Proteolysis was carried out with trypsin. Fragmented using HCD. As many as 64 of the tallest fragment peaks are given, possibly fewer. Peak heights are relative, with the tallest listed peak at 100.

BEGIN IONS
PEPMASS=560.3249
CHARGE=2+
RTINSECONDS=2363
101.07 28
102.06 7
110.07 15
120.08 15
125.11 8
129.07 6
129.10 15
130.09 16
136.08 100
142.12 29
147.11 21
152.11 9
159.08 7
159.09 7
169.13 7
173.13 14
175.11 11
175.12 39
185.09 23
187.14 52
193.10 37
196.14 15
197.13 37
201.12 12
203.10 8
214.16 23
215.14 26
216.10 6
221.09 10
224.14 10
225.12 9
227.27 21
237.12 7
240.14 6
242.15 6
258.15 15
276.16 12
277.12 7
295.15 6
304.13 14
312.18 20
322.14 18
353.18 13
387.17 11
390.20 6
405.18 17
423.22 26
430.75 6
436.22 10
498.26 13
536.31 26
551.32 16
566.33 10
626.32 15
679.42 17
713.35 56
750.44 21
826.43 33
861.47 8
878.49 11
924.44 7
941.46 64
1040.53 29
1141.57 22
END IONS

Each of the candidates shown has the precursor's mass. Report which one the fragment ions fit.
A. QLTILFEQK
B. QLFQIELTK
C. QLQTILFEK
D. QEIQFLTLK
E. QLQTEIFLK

C, i.e. QLQTILFEK.

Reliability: 0.99
Fragment assignments:
a1: 101.07
y3: 423.22
y4: 536.31
a2: 214.16
y1: 147.11
y6: 750.44
b6-H2O: 679.42
y1-NH3: 130.09
parent-H2O^2: 551.32
immonium F: 120.08
y2-H2O: 258.15
y1-H2O: 129.10
b3-NH3: 353.18
y2: 276.16
y7: 878.49
b2-H2O: 224.14
b5-H2O: 566.33
b2-NH3: 225.12
y7-NH3: 861.47
immonium E: 102.06
b2: 242.15
internal-LFE: 390.20
y7-H2O^2: 430.75
Likely also present: ITGYTTVDISQWHR, 3+, precursor 559.62. Ions: y1 175.12, b2 215.14, y2 312.18, y3 498.26, y4 626.32, y5 713.35, y6 826.43, y7 941.46, y8 1040.53, y9 1141.57